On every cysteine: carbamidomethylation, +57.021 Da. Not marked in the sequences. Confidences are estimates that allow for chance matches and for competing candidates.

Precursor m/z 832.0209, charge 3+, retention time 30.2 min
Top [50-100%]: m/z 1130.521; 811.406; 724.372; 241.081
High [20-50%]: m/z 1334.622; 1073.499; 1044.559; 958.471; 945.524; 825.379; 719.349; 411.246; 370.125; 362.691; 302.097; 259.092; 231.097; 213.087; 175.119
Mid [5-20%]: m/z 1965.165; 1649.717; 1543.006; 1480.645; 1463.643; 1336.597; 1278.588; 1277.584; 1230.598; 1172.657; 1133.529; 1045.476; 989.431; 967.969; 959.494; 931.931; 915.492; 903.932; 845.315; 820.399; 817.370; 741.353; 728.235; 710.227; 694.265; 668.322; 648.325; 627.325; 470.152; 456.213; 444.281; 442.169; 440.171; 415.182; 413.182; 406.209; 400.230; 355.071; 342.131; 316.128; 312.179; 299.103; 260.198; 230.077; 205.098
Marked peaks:
175.119	y(1)
205.098	int. GF
230.077	int. N[+0.9840]GG
231.097	a(2)
241.081	b(2)-18
259.092	b(2)
302.097	int. EN[+0.9840]G
312.179	y(2)
316.128	int. WE
362.691	y(6)^2
370.125	b(3)-18
406.209	y(7)^2
411.246	y(3)
627.325	y(5)
724.372	y(6)
728.235	b(7)-18
811.406	y(7)
825.379	y(14)^2
845.315	b(8)
931.931	y(17)^2
958.471	y(8)
989.431	y(18)^2
1073.499	y(9)
1130.521	y(10)
1277.584	y(11)
1278.588	y(11) 13C
1334.622	y(12)
1463.643	y(13)
1649.717	y(14)
Call: EEEEN[+0.9840]GGVWEGFGDFSPTDVHR, 0.99
Mods: deamidation on N5; Formula: C108H148N28O41; Theoretical neutral mass: 2493.0357 Da; Mass error: +2.1 ppm; Matched intensity: 68%; Cleavages seen: 16 of 21; Order not shown by the fragments: G6-V8, T18-D19

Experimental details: Biological source: Homo sapiens. Recorded for this sample: run type: fraction series; strain: Hep3B; material: cells; health: hepatocellular carcinoma; method: Q Exactive, data-dependent LC-MS/MS; fraction: fraction 24. The spectra were recorded with HCD fragmentation.